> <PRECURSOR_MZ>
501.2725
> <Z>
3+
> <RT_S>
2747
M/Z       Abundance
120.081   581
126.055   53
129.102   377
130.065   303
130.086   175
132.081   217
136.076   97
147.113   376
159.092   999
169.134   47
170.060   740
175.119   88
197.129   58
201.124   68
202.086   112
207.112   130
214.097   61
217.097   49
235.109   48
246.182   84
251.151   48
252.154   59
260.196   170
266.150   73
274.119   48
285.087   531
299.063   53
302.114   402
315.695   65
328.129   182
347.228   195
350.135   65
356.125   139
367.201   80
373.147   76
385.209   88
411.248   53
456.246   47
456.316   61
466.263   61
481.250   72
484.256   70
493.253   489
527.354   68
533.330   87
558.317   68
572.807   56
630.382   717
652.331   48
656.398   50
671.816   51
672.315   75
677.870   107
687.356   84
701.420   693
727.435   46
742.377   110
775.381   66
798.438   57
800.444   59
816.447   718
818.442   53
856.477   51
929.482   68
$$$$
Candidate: FN(+0.98)IRNEAEAPVIK
How sure: possible
Competing matches: FNIRN(+0.98)EAEAPVIK, possible
Same sequence; the site is what is uncertain.
Protein match: Vitellogenin domain-containing protein (apobb.1, A0A8C4GX89)
Residues: 2808-2820
Assigned peaks under the best match: immonium F (120.081); y1-H2O (129.102); y1 (147.113); y1-NH3 (130.086); y2 (260.196); y12(2+) (677.870); y5 (527.354); b6 (775.381); y4 (456.316); y8 (856.477); y6 (656.398); a2 (235.109); y7 (727.435)

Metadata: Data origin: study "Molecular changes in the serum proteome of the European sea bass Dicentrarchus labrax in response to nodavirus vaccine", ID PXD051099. Sampled organism(s): Dicentrarchus labrax. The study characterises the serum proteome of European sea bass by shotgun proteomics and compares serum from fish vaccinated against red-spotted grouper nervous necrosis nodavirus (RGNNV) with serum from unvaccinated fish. Sample conditions: material: blood serum. The digesting enzyme was trypsin. Spectra were acquired on Orbitrap Exploris 480.